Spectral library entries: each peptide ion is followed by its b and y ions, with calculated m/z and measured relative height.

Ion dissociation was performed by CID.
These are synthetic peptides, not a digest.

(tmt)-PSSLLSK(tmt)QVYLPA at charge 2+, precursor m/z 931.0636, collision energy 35
586.376: 1 = b7²⁺
614.371: 1 = b4
650.405: 3 = b8²⁺
699.940: 13 = b9²⁺
727.455: 2 = b5
767.956: 2 = y12²⁺
781.471: 36 = b10²⁺
814.487: 1 = b6
838.013: 100 = b11²⁺
886.540: 1 = b12²⁺
1299.804: 1 = b8
1675.019: 2 = b11

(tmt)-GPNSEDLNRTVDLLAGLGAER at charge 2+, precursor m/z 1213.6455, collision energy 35
432.220: 1 = y4
498.287: 2 = b3
545.304: 2 = y5
557.317: 2 = y11²⁺
585.319: 4 = b4
602.326: 3 = y6
673.363: 3 = y7
685.891: 1 = y13²⁺
706.870: 2 = b11²⁺
714.362: 9 = b5
764.384: 2 = b12²⁺
786.447: 4 = y8
799.455: 7 = y15²⁺
820.926: 1 = b13²⁺
829.389: 34 = b6
856.968: 2 = y16²⁺
877.468: 2 = b14²⁺
899.531: 100 = y9
912.986: 4 = b15²⁺
941.497: 3 = b16²⁺
942.473: 3 = b7
965.005: 1 = y18²⁺
998.039: 3 = b17²⁺
1014.558: 6 = y10
1022.027: 2 = y19²⁺
1026.550: 3 = b18²⁺
1056.516: 7 = b8
1062.068: 3 = b19²⁺
1070.553: 8 = y20²⁺
1113.626: 6 = y11
1126.590: 17 = b20²⁺
1313.665: 2 = b10
1370.775: 1 = y13
1412.733: 3 = b11
1484.818: 2 = y14
1527.760: 76 = b12
1597.902: 13 = y15
1640.844: 2 = b13
1712.929: 6 = y16
1753.928: 2 = b14
1824.965: 2 = b15

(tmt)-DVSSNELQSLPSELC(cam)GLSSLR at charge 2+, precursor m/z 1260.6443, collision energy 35
444.266: 5 = b2
462.267: 2 = y4
531.298: 4 = b3
618.330: 3 = b4
632.373: 3 = y6
732.373: 8 = b5
792.403: 6 = y7
861.415: 24 = b6
905.487: 14 = y8
974.499: 19 = b7
1034.530: 3 = y9
1102.558: 28 = b8
1121.562: 4 = y10
1189.590: 18 = b9
1218.615: 100 = y11
1302.674: 19 = b10
1331.699: 15 = y12
1418.731: 26 = y13
1486.759: 1 = b12
1546.789: 11 = y14
1615.801: 4 = b13
1659.873: 12 = y15
1728.885: 2 = b14
1788.916: 3 = y16
1888.916: 1 = b15
1902.959: 3 = y17
1989.991: 3 = y18

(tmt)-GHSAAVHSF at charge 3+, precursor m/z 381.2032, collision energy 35
166.086: 20 = y1
212.629: 31 = b2²⁺
245.126: 8 = y4²⁺
253.118: 54 = y2
256.145: 34 = b3²⁺
280.645: 47 = y5²⁺
287.192: 9 = b1
291.664: 38 = b4²⁺
316.164: 18 = y6²⁺
327.182: 30 = b5²⁺
359.680: 100 = y7²⁺
376.716: 4 = b6²⁺
390.177: 5 = y3
424.251: 38 = b2
428.209: 3 = y8²⁺
445.246: 58 = b7²⁺
489.246: 50 = y4
511.283: 1 = b3
560.283: 38 = y5
582.320: 3 = b4
631.320: 10 = y6
653.357: 3 = b5
718.352: 3 = y7
752.425: 16 = b6

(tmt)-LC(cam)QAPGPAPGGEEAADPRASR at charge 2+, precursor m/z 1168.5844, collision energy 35
586.342: 54 = y5
631.344: 2 = b3
702.381: 3 = b4
843.443: 1 = y8
972.486: 1 = y9
1024.545: 4 = b8
1312.624: 1 = y13
1364.683: 2 = b12
1493.726: 2 = b13
1634.788: 2 = y17
1635.800: 2 = b15
1750.827: 100 = b16

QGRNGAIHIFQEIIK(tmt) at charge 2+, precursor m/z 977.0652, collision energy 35
376.276: 6 = y1
456.231: 4 = b4
489.360: 1 = y2
584.290: 7 = b6
602.444: 1 = y3
685.424: 3 = y9²⁺
859.545: 2 = y5
884.525: 2 = y13²⁺
913.036: 100 = y14²⁺
947.517: 10 = b9
1006.613: 6 = y6
1256.756: 5 = y8
1369.840: 5 = y9
1577.855: 2 = b14

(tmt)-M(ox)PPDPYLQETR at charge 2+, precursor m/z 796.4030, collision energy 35
276.167: 5 = y2
377.206: 12 = b1
686.338: 60 = b4
906.468: 100 = y7
1215.600: 26 = y10
1316.639: 2 = b9